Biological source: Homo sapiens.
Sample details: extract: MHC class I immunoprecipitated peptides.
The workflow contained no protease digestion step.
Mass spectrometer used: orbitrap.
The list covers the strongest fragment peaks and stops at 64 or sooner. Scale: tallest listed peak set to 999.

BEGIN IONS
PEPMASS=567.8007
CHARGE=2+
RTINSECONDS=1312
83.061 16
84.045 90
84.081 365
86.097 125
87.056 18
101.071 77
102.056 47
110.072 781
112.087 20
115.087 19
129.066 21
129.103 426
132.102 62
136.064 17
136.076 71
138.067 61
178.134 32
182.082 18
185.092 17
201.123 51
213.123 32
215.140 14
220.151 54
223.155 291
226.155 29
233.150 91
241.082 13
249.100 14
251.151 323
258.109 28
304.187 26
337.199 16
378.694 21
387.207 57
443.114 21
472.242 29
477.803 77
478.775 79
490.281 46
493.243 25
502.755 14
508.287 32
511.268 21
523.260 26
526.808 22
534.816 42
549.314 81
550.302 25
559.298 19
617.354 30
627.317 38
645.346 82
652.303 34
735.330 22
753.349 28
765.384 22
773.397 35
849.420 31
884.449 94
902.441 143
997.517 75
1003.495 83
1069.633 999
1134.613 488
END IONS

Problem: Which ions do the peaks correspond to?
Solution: y1 = 132.102; y2 = 233.150; y5 = 627.317; y7 = 884.449; y8 = 997.517; b2 = 251.151; b4 = 508.287; b5 = 645.346; b6 = 773.397; b6^2 = 387.207; b7 = 902.441; b8 = 1003.495; y2-H2O = 215.140; y4-H2O = 472.242; b4-H2O = 490.281; b6-NH3^2 = 378.694; b8-H2O^2 = 493.243; a2 = 223.155; a5 = 617.354; int. QE = 258.109; int. KEHQ = 523.260; Imm-E-H2O = 84.045; Imm-K-NH3 = 84.081; Imm-L/I = 86.097; Imm-Q = 101.071; Imm-E = 102.056; Imm-H = 110.072

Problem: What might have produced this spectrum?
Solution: HLKEHQETI [near certain, 99%]

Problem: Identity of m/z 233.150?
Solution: The signal at m/z 233.150 is annotated y2: the last 2 residues (TI), charge 1+.

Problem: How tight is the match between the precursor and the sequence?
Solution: Using the theoretical m/z of 567.7987, one obtains an error of +3.5 ppm.